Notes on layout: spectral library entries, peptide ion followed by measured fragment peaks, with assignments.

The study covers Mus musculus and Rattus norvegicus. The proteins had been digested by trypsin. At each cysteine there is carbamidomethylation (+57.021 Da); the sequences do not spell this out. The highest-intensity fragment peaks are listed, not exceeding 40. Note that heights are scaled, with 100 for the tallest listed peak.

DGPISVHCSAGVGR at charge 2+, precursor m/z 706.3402
- 110.072 (7) immonium H
- 129.102 (4)
- 155.081 (4) internal-GP
- 175.119 (11) y1
- 183.149 (25)
- 232.140 (11) y2
- 240.170 (6)
- 252.097 (6) b3-H2O
- 270.108 (29) b3
- 278.154 (7)
- 280.166 (4) internal-PIS-H2O
- 298.175 (5) internal-PIS
- 337.187 (10)
- 355.198 (18) a4
- 383.190 (4) b4
- 388.229 (9) y4
- 407.193 (6)
- 422.198 (29) y8++
- 438.199 (6)
- 442.234 (4)
- 447.201 (5)
- 452.214 (7) b5-H2O
- 459.266 (8) y5
- 470.224 (7) b5
- 515.248 (23) y10++
- 546.300 (19) y6
- 551.281 (4) b6-H2O
- 620.317 (19) y12++
- 648.826 (38) y13++
- 678.352 (5)
- 688.323 (10) y7-H2O
- 689.303 (14) y7-NH3
- 697.335 (9) precursor-H2O++
- 697.831 (10) precursor-NH3++
- 826.356 (4) y8-NH3
- 843.387 (100) y8
- 942.455 (34) y9
- 1029.487 (59) y10
- 1133.525 (6)
- 1142.569 (8) y11
Chance of being right: 99%